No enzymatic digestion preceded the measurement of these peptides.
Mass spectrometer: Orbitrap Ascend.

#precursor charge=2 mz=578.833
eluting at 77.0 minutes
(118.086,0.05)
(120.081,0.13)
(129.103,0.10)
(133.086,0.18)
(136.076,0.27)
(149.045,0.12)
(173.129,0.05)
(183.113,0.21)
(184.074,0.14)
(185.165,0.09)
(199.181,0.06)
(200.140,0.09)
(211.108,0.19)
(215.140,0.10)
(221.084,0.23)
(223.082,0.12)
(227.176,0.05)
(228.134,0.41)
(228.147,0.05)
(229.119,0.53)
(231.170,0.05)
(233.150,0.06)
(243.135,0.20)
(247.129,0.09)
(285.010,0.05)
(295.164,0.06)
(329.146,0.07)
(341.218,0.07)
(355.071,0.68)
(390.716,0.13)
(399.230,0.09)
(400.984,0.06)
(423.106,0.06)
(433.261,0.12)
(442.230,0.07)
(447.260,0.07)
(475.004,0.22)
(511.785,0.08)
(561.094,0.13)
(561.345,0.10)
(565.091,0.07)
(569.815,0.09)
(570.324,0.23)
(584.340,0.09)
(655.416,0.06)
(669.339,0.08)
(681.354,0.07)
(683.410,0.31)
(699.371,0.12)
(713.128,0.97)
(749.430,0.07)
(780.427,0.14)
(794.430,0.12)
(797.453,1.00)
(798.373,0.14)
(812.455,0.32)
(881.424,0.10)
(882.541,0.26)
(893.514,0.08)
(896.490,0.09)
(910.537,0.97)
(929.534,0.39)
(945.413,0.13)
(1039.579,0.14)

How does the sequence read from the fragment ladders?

Precursor (2+) at m/z 578.833: neutral mass 1155.651 Da.

y ions in order from the C-terminus, measured from water plus a proton (19.018):
y1 118.086: +99.068 = V
y2 247.129: +129.043 = E
y? 929.534: +682.405 = residues not identified by this step
From the end of the y ladder to the whole peptide (MH+): 227.12 = a gap, perhaps A + R, or L/I + N, or Q + V

The b-ion series, read from the N-terminus, with a start of 1.007 (one proton):
b2 228.134: +227.127 = a gap, perhaps A + R, or L/I + N, or Q + V
b3 341.218: +113.084 = L/I
b5 584.340: +243.122 = a gap, perhaps D + K, or R + S
b6 683.410: +99.070 = V
b7 797.453: +114.043 = N
b8 910.537: +113.084 = L/I
b9 1039.579: +129.042 = E
Going from the last b ion to the whole peptide (MH+ minus water): 99.07 = V

So far the sequence reads <gap 227.127>L<gap 243.122>VNLEV, with masses in place of the unread parts. L stands for leucine or isoleucine, which have the same mass.

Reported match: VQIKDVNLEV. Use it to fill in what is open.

227.127 Da is VQ, whose residues add up to 227.127.
243.122 Da is KD, whose residues add up to 243.122.
Its calculated mass is 1155.650 Da, and the precursor gives 1155.651.

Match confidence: 99%
Peak labels: b7+ at 797.453, b8+ at 910.537, y2-H2O+ at 229.119, b2+ at 228.134, y8+ at 929.534, b6+ at 683.410, a8+ at 882.541, prec-NH3++ at 570.324, internal-LE at 243.135, b2-NH3+ at 211.108, b7-NH3+ at 780.427, b9+ at 1039.579, b7-NH3++ at 390.716, internal-LE-CO at 215.140, a2+ at 200.140, y2+ at 247.129, b5+ at 584.340, b7++ at 399.230, b9-NH3++ at 511.785, b8-NH3+ at 893.514, b3+ at 341.218, internal-DVNL at 442.230, b8-NH3++ at 447.260, internal-DVN at 329.146, a6+ at 655.416, y1+ at 118.086